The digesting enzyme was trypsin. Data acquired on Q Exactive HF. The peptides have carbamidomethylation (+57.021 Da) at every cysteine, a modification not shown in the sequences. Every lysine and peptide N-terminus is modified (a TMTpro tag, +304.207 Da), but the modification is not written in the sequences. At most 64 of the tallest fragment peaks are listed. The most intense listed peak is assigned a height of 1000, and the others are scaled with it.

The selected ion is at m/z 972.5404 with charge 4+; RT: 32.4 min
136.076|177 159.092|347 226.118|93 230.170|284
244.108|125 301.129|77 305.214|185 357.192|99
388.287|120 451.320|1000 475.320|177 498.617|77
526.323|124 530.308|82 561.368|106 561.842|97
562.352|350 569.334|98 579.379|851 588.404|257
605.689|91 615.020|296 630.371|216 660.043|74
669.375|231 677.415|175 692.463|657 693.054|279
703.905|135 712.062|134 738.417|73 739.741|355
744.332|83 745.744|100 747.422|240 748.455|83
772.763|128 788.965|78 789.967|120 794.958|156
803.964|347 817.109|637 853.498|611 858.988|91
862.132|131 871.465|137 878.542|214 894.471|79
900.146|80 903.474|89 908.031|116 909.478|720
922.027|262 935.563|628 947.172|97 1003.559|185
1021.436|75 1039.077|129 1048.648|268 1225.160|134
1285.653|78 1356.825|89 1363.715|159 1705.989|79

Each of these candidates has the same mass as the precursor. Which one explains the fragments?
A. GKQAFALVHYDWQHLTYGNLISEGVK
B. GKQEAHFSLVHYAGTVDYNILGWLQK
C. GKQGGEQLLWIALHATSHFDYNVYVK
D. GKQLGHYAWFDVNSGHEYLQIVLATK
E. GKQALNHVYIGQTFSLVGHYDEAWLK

The peptide is GKQEAHFSLVHYAGTVDYNILGWLQK (B). b and y ions matched in the spectrum: 1 for A, 30 for B, 4 for C, 1 for D and 1 for E.

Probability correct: 0.99
What each peak is: 451.32 is y1, 579.38 is y2, 909.48 is b19+++, 692.46 is y3, 817.11 is b17+++, 935.56 is y5, 853.50 is b10++, 562.35 is y2-NH3, 159.09 is W immonium, 803.96 is b9++, 615.02 is b11+++, 693.05 is b13+++, 1048.65 is y6, 922.03 is b11++, 747.42 is b8++, 669.38 is b12+++, 630.37 is b6++, 878.54 is y4, 305.21 is tag ion, 1003.56 is b12++, 136.08 is Y immonium, 1363.72 is b19++, 794.96 is b9-H2O++, 871.47 is b18+++, 703.91 is b7++, 1225.16 is b17++, 712.06 is b14+++, 1039.08 is b13++, 244.11 is internal GW, 526.32 is b4++, 561.37 is y2-H2O, 745.74 is b15+++, 357.19 is internal LGW, 569.33 is b10+++, 947.17 is b20+++, 561.84 is b5++, 1705.99 is b10, 301.13 is internal HY, 498.62 is b8+++, 738.42 is b8-H2O++